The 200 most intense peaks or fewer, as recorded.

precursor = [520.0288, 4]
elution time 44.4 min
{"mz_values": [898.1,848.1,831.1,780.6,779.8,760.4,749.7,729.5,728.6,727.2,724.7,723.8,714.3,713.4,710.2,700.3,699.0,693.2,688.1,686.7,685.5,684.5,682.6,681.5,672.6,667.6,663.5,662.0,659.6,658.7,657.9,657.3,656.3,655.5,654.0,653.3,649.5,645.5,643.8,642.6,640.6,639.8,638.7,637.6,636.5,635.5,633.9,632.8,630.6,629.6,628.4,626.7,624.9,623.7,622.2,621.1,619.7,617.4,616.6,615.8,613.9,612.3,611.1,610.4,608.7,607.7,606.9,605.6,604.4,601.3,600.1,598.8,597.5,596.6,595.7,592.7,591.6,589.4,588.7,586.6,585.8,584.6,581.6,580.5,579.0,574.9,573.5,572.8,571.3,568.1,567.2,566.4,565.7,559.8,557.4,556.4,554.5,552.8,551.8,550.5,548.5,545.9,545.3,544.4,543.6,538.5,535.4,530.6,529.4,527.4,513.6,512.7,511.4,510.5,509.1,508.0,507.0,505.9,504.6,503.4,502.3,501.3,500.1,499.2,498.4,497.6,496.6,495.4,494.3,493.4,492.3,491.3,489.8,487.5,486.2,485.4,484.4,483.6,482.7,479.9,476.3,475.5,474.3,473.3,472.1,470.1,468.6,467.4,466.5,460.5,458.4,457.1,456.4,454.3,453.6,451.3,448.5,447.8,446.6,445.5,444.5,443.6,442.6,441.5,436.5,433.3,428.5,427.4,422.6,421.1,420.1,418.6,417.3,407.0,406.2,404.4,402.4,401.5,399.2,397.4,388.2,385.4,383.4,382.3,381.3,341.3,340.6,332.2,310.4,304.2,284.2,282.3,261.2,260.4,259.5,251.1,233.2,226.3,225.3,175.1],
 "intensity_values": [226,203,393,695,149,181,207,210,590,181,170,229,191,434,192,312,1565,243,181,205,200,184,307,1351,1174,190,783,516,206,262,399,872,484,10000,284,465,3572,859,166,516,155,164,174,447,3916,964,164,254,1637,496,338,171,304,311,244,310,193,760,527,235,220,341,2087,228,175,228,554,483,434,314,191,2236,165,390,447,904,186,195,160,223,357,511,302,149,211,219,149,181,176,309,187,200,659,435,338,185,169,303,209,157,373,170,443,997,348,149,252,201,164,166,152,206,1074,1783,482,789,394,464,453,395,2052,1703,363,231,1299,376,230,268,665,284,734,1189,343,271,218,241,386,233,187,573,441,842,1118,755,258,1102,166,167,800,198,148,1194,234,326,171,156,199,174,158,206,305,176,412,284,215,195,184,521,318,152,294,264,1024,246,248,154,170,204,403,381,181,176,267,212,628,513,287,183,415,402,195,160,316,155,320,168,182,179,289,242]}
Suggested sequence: LGLVDEKDGKDLLYTLER
Confidence: very strong
Mods: none
Theoretical neutral mass: 2076.1103 Da
Bonds covered: 7 of 17
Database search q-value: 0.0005
From protein: UPF0358 protein YlaN (ylaN, O07638)
Residues: 64-81
Stretches of unproven order: E6-L13, Y14-T15, L16-R18
Matched peaks:
383.4 → b4
417.3 → y3
498.4 → b5
501.3 → y4-NH3
598.8 → y15+++
636.5 → y16+++
649.5 → y17-H2O+++
655.5 → y17+++
681.5 → y5
682.6 → y5 M+1
699.0 → b13++

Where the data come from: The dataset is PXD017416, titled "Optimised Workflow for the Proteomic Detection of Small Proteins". Sample from Bacillus subtilis subsp. subtilis str. 168. Conditions of this sample: strain: 168 trp+; material: cells (intracellular proteins); extract: Arg-C digest; method: LTQ Orbitrap Elite, CID. Fragmentation = CID. MS2 resolution: low (0.5 m/z tolerance).